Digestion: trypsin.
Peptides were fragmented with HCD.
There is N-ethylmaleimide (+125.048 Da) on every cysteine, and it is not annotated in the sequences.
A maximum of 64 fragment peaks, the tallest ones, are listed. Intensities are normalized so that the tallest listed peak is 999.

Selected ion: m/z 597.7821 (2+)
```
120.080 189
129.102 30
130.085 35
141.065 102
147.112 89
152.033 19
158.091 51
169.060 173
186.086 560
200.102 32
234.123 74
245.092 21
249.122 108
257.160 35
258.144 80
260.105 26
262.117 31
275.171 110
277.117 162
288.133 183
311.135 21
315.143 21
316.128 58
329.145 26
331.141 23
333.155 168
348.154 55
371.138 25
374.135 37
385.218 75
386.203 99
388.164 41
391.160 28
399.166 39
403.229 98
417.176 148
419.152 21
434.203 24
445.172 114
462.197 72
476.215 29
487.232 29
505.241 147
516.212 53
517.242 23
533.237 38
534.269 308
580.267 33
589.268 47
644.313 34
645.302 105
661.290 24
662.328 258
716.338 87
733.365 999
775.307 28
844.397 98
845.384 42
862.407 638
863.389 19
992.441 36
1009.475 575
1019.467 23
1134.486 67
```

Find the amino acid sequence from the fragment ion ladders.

Precursor m/z 597.7821 at 2+ works out to 1193.550 Da neutral mass.

y ions, from the C-terminus, starting at water plus a proton (19.018):
y1 147.112: +128.094 = K
y2 275.171: +128.059 = Q
y3 403.229: +128.058 = Q
y4 534.269: +131.040 = M
y5 662.328: +128.059 = Q
y6 733.365: +71.037 = A
y7 862.407: +129.042 = E
y8 1009.475: +147.068 = F
From the final y ion to the full peptide (MH+): 185.08 = a gap, perhaps A + N, or G + Q

The b ladder begins at 1.007 (a proton) and is read from the N-terminus:
b2 186.086: +185.079 = a gap, perhaps A + N, or G + Q
b3 333.155: +147.069 = F
b4 462.197: +129.042 = E
b5 533.237: +71.040 = A
b6 661.290: +128.053 = Q

So far the sequence reads [185.079 Da]FEAQMQQK, with masses in place of the unread parts.

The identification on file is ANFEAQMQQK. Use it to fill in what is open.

Gap 185.079 -> AN (185.080)
Whole peptide: calculated 1193.550 Da, measured 1193.550.

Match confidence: 99%
Ions assigned: 120.080 is imm. F, 129.102 is y1-H2O, 130.085 is y1-NH3, 147.112 is y1, 158.091 is a2, 169.060 is b2-NH3, 186.086 is b2, 200.102 is AQ internal, 234.123 is NF-CO internal, 249.122 is FE-CO internal, 257.160 is y2-H2O, 258.144 is y2-NH3, 260.105 is QM internal, 262.117 is NF internal, 275.171 is y2, 277.117 is FE internal, 311.135 is EAQ-H2O internal, 315.143 is b3-H2O, 316.128 is b3-NH3, 329.145 is EAQ internal, 331.141 is AQM internal, 333.155 is b3, 348.154 is FEA internal, 385.218 is y3-H2O, 386.203 is y3-NH3, 388.164 is QMQ internal, 391.160 is NFE internal, 403.229 is y3, 434.203 is a4, 445.172 is b4-NH3, 462.197 is b4, 476.215 is FEAQ internal, 505.241 is y8++, 516.212 is b5-NH3, 517.242 is y4-NH3, 533.237 is b5, 534.269 is y4, 589.268 is prec-NH3++, 645.302 is y5-NH3, 661.290 is b6, 662.328 is y5, 716.338 is y6-NH3, 733.365 is y6, 775.307 is b7-NH3, 844.397 is y7-H2O, 845.384 is y7-NH3, 862.407 is y7, 992.441 is y8-NH3, 1009.475 is y8